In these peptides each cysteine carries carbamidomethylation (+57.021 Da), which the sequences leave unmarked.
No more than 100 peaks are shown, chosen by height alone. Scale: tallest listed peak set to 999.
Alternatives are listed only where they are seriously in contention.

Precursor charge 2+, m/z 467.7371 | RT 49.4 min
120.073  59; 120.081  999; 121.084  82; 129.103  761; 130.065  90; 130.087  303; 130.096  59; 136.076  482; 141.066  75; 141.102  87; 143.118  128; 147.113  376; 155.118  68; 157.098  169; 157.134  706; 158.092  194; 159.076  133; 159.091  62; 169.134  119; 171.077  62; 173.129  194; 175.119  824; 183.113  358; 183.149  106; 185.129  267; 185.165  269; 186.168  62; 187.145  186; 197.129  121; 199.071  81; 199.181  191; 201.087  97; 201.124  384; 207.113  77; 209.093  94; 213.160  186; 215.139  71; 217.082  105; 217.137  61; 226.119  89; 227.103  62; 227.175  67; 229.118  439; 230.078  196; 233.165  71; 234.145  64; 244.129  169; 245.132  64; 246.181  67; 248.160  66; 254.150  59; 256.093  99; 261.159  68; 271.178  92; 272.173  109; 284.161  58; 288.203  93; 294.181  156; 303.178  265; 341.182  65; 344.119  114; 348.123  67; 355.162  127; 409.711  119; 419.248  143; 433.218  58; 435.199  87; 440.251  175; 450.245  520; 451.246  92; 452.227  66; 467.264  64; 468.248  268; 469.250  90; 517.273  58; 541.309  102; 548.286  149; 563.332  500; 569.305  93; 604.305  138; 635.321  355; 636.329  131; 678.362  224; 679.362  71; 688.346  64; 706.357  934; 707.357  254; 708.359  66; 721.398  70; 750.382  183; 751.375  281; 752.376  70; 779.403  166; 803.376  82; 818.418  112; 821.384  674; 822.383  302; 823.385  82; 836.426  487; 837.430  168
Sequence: IDASEMLR, probability 99%
PTMs: none
Chemical formula: C38H67N11O14S
Error: +0.7 ppm
Intensity explained: 28%
Cleavages seen: 7 of 7
Precursor neutral mass: 933.460 Da
Order not fixed by the main ion series: none
Interpreted peaks:
y1 175.119
y2 288.203
y3 419.248
y4 548.286
y5 635.321
y6 706.357
y7 821.384
b2 229.118
y1-NH3 158.092
y2-NH3 271.178
y6-H2O 688.346
y7-H2O 803.376
a2 201.124
internal-SEM 348.123
y5 iso1 636.329
y6 iso1 707.357
y6 iso2 708.359
y7 iso1 822.383
y7 iso2 823.385

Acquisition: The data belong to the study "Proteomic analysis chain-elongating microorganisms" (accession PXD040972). A chain-elongating enrichment culture dominated by Clostridium kluyveri was grown in batch bioreactors with ethanol as the only substrate (or with added acetate or butyrate) to test whether the catabolic stoichiometry shifts, for example to direct ethanol-to-hexanoate conversion. Whole-cell shotgun proteomics compared biomass from the inoculum with samples taken at the start of later metabolic phases of the ethanol-only batch, each injected in technical replicate. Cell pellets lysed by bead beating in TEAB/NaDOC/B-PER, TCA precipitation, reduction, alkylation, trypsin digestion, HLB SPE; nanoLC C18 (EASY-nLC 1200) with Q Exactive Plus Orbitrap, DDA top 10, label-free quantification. Sample details: organism: Clostridium kluyveri-dominated enrichment culture; material: cell pellet; medium: mineral medium. The digesting enzyme was trypsin. The data were collected using HCD fragmentation.